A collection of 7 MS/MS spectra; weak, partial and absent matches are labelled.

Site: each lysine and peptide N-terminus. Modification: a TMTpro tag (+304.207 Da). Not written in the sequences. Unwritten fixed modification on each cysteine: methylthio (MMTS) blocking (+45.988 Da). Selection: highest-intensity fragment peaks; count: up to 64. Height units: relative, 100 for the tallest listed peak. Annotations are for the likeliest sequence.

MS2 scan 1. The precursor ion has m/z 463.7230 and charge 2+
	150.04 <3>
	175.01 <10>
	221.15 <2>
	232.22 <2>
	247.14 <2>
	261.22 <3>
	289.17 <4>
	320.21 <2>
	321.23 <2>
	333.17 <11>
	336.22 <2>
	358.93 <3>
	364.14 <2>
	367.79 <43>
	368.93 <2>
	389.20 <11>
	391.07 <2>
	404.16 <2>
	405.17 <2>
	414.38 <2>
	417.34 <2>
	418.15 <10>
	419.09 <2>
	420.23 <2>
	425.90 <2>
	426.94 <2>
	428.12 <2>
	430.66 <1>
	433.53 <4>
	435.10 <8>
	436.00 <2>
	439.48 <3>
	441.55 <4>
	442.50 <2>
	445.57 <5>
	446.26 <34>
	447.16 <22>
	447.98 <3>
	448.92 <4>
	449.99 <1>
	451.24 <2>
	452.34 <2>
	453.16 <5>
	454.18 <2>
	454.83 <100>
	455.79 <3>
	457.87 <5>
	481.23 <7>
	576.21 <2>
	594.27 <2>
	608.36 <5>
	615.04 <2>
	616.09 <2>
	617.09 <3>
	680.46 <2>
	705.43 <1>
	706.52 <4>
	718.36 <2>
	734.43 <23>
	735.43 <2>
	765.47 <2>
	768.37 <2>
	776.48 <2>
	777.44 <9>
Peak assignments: none
Assignment: no confident match
Precursor neutral mass: 925.431 Da

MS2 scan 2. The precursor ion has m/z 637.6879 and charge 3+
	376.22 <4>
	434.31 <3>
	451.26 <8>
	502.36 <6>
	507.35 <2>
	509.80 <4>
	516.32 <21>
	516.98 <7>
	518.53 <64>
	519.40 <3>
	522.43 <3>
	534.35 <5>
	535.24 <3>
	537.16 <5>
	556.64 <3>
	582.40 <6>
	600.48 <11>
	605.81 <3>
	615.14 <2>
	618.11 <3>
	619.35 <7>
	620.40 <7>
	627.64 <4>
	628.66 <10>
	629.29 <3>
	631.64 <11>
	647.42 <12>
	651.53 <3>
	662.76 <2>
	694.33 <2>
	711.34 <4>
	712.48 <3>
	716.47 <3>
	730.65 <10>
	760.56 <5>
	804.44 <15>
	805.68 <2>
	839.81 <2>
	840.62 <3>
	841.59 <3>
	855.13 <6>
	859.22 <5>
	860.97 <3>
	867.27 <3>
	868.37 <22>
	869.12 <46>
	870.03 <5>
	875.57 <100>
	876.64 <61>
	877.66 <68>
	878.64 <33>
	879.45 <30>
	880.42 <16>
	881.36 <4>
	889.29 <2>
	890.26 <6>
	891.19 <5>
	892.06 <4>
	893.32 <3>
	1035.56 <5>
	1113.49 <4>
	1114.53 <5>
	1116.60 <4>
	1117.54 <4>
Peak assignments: none
Assignment: unidentified
Precursor neutral mass: 1910.042 Da

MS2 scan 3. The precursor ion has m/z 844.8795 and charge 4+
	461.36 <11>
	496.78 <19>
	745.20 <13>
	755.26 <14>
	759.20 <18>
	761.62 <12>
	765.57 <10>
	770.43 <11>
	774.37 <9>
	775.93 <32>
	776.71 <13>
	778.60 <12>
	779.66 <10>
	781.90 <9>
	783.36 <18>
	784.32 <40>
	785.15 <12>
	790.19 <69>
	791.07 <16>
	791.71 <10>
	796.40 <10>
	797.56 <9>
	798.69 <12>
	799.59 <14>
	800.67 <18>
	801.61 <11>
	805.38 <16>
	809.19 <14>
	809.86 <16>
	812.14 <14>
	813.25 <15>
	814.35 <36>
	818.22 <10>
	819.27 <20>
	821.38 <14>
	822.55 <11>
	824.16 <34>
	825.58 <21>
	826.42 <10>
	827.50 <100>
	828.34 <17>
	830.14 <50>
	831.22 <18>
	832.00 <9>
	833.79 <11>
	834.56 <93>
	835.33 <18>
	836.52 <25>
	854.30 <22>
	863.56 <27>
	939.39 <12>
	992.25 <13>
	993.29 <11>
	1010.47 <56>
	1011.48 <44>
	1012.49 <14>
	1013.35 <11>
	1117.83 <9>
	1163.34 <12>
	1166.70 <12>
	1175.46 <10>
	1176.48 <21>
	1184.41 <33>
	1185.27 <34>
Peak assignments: none
Assignment: no peptide assigned
Precursor neutral mass: 3375.489 Da

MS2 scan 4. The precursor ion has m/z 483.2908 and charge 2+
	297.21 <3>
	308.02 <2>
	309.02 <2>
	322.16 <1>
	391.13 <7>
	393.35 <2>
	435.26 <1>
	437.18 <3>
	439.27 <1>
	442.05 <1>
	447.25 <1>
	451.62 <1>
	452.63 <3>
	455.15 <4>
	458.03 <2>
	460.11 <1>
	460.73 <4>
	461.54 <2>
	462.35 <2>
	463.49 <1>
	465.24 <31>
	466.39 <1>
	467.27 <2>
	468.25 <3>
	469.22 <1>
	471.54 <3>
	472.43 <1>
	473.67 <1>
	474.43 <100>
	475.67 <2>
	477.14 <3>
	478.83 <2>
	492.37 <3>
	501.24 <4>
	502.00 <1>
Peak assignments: none
Assignment: unassigned
Precursor neutral mass: 964.567 Da

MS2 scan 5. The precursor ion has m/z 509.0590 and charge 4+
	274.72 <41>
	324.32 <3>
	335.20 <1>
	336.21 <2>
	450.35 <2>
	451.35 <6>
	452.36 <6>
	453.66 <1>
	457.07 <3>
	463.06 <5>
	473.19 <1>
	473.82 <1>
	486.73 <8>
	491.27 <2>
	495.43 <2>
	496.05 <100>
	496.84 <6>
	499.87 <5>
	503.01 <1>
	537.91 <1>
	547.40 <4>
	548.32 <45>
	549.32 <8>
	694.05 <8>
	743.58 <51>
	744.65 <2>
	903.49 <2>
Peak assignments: y1 +K = 451.35, y2 +P = 548.32, y2++ = 274.72, y7++ = 694.05, y7+++ = 463.06, b9++ = 743.58, y2 M+1 = 549.32
Assignment: ALGTSIGKCPK - 40%
Precursor neutral mass: 2032.207 Da

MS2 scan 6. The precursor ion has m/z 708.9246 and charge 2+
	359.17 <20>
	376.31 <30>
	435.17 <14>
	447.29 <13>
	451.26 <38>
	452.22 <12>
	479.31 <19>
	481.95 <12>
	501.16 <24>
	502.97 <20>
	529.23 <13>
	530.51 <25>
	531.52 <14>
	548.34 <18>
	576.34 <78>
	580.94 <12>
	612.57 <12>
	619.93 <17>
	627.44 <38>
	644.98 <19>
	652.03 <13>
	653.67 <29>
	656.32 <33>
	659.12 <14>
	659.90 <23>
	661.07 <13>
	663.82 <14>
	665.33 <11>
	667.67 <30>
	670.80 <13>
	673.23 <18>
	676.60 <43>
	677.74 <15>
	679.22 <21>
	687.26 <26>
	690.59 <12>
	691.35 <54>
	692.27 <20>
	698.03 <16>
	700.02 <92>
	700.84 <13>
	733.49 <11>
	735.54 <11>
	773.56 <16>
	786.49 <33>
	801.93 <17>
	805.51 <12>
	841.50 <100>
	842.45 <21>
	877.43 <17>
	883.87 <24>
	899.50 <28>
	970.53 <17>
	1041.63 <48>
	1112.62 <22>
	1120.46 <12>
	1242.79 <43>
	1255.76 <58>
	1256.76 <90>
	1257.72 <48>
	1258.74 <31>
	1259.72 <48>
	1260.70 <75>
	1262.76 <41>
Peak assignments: y7 = 841.50, y8 +E = 970.53, y9 +A = 1041.63, b1 +A = 376.31, b2 +A = 447.29, b3 +E = 576.34, b5 +PL = 786.49, b6 +L = 899.50, b9 +TLE = 1242.79, a3 = 548.34, precursor-H2O++ = 700.02, y7 M+1 = 842.45
Assignment: AAEPLLTLER - 85%
Intensity explained: 29%; Bonds covered: 6 of 9; Species: Homo sapiens; Precursor neutral mass: 1415.835 Da; Stretches of unproven order: P4-L5, T7-E9

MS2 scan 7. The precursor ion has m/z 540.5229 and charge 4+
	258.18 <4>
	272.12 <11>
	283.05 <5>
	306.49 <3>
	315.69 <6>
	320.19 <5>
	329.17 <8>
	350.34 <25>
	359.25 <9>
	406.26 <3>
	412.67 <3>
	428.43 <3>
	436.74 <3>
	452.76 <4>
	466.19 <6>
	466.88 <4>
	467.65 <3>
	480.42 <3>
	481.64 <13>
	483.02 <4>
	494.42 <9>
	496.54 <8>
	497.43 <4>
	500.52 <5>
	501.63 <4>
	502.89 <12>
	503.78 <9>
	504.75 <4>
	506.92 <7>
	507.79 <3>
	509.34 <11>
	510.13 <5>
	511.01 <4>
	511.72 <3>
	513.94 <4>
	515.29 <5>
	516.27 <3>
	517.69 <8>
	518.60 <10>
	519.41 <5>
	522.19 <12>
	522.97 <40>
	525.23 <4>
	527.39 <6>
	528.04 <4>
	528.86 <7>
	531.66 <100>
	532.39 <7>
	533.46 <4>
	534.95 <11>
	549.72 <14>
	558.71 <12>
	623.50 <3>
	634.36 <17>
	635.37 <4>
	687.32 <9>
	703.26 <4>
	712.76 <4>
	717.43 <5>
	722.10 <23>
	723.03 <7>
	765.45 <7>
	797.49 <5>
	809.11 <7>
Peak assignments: y3 +PGR = 329.17, y4 +H = 466.19, y6 +PA = 634.36, y14++ = 722.10, y14+++ = 481.64, b1 +T = 406.26, b2++ +H = 272.12, b4 +SS = 717.43, b4++ = 359.25, b12+++ = 509.34, y6 M+1 = 635.37
Assignment: THSSPSQGSHSQPAHPGR - 55%
Precursor neutral mass: 2158.062 Da

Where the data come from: The sample under study is from Homo sapiens. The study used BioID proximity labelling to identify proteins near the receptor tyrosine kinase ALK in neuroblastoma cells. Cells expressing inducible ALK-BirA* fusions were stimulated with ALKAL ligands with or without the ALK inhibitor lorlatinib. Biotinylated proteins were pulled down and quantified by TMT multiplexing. Streptavidin pull-down of biotinylated proteins, on-bead LysC/trypsin digestion, TMTpro 16-plex labelling, high-pH reversed-phase fractionation into 5 fractions; nanoLC C18 on Orbitrap Fusion Lumos, SPS-MS3 reporter quantitation. The sample: strain: neuroblastoma cell line expressing inducible ALK-BirA*; material: cells; extract: streptavidin pull-down of biotinylated proteins. Proteins were cut into peptides with trypsin. Data were collected with CID fragmentation on Orbitrap Fusion Lumos. Fragments were measured at unit resolution, so match them within 0.5 m/z.